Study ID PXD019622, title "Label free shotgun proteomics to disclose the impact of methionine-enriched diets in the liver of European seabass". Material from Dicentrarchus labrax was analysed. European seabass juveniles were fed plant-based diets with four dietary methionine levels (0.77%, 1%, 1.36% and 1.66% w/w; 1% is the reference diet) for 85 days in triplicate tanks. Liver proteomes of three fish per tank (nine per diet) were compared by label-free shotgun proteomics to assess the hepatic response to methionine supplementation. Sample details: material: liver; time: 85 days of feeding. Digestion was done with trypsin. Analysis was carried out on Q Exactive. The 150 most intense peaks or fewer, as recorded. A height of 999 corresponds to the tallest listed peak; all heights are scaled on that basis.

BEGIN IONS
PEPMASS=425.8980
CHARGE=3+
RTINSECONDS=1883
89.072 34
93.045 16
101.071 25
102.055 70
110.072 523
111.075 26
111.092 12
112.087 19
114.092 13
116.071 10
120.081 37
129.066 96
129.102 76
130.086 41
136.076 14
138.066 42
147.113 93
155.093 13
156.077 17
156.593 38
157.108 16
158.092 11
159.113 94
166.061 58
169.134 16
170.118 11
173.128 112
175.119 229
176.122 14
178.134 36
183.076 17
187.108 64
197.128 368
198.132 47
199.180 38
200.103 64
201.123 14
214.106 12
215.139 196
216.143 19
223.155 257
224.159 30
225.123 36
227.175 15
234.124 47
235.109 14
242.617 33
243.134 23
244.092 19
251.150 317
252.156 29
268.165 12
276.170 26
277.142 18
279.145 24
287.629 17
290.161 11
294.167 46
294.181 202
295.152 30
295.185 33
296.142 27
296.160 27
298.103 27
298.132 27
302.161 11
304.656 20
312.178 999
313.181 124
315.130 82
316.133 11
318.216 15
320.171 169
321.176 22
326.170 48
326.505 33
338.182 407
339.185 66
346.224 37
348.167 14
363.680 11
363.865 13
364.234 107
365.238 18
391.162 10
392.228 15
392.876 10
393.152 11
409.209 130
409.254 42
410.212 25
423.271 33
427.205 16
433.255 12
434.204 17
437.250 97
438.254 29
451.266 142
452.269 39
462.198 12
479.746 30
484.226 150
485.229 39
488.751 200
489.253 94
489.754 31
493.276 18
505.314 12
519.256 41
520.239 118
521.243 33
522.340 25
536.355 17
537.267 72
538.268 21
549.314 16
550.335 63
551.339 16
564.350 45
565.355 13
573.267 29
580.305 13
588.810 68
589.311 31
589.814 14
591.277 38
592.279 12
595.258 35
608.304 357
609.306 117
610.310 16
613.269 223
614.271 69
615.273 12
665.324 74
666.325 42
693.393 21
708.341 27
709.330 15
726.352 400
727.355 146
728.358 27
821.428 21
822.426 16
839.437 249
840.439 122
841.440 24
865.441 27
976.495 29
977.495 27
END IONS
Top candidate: VSIHIIEGDHR
Match confidence: confident, 99%
Monoisotopic mass: 1274.6731 Da; Share of listed intensity explained: 68%; Bond coverage: 10 of 10; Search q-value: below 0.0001; Precursor neutral mass: 1274.672 Da; Order not fixed by the main ion series: none
Peak assignments:
175.119 → y1 +R
312.178 → y2 +H
156.593 → y2(2+)
214.106 → y3(2+) +D
484.226 → y4 +G
242.617 → y4(2+)
613.269 → y5 +E
726.352 → y6 +I
363.680 → y6(2+)
839.437 → y7 +I
976.495 → y8 +H
488.751 → y8(2+)
326.170 → y8(3+)
363.865 → y9(3+) +I
588.810 → y10(2+) +S
392.876 → y10(3+)
187.108 → b2 +VS
437.250 → b4 +IH
550.335 → b5 +I
157.108 → y1-H2O
158.092 → y1-NH3
294.167 → y2-H2O
295.152 → y2-NH3
595.258 → y5-H2O
298.132 → y5-H2O(2+)
708.341 → y6-H2O
709.330 → y6-NH3
821.428 → y7-H2O
479.746 → y8-H2O(2+)
159.113 → a2
409.254 → a4
522.340 → a5
173.128 → internal SI-CO
199.180 → internal II-CO
201.123 → internal SI
215.139 → internal IE-CO
223.155 → internal IH-CO
225.123 → internal IE-H2O
227.175 → internal II
243.134 → internal IE
251.150 → internal IH
320.171 → internal SIH-H2O
338.182 → internal SIH
364.234 → internal IHI
451.266 → internal SIHI
493.276 → internal HIIE
102.055 → imm(E)
110.072 → imm(H)
112.087 → imm(R-NH3)
111.075 → imm(H)+i
176.122 → y1+i
216.143 → internal IE-CO+i
224.159 → internal IH-CO+i
252.156 → internal IH+i
313.181 → y2+i
321.176 → internal SIH-H2O+i
326.505 → y8(3+)+i
339.185 → internal SIH+i
365.238 → internal IHI+i
438.254 → b4+i
452.269 → internal SIHI+i
485.229 → y4+i
489.253 → y8(2+)+i
489.754 → y8(2+)+2i
551.339 → b5+i
589.311 → y10(2+)+i
589.814 → y10(2+)+2i
614.271 → y5+i
615.273 → y5+2i
727.355 → y6+i
728.358 → y6+2i
822.426 → y7-H2O+i
840.439 → y7+i
841.440 → y7+2i
977.495 → y8+i